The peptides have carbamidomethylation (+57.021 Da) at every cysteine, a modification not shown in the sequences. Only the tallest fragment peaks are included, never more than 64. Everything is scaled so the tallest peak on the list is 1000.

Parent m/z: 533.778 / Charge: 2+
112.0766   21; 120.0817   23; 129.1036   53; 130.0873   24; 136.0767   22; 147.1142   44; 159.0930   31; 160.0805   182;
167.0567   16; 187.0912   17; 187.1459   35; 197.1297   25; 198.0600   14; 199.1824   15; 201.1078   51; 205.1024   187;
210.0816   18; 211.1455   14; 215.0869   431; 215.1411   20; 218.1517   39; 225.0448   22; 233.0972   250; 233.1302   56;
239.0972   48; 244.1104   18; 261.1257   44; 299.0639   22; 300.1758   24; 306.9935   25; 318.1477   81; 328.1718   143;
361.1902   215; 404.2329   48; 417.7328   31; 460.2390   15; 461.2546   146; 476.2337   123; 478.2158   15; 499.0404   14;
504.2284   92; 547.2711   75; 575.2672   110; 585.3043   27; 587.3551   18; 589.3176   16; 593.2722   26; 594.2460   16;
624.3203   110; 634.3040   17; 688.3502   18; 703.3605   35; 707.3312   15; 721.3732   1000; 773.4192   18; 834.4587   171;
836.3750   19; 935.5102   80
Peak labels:
- 147.11: y1 +K
- 218.15: y2 +A
- 404.23: y3 +W
- 461.25: y4 +G
- 624.32: y5 +Y
- 721.37: y6 +P
- 361.19: y6²⁺
- 834.46: y7 +I
- 417.73: y7²⁺
- 935.51: y8 +T
- 233.10: b2 +MT
- 129.10: y1-H2O
- 130.09: y1-NH3
- 215.09: b2-H2O
- 328.17: b3-H2O
- 205.10: a2
- 187.15: internal-TI-CO
- 197.13: internal-TI-H2O
- 211.15: internal-IP
- 215.14: internal-TI
- 233.13: internal-PY-CO
- 244.11: internal-GW
- 261.13: internal-PY
- 318.15: internal-PYG
- 478.22: internal-YGWA
- 504.23: internal-PYGW
- 575.27: internal-PYGWA
- 136.08: imm Y
- 159.09: imm W
Shortlist:
1. MTIPYGWAK	99%
Chemical formula: C51H75N11O12S
Monoisotopic mass: 1065.5317 Da
Share of listed intensity explained: 79%
Bond coverage: 8 of 8
Protein match: 1-acylglycerol-3-phosphate O-acyltransferase ABHD5 (ABHD5, Q8WTS1)
Position in protein: 266-274
Protein's organism: Homo sapiens

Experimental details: The material is from Homo sapiens. Fragment ions were generated by HCD.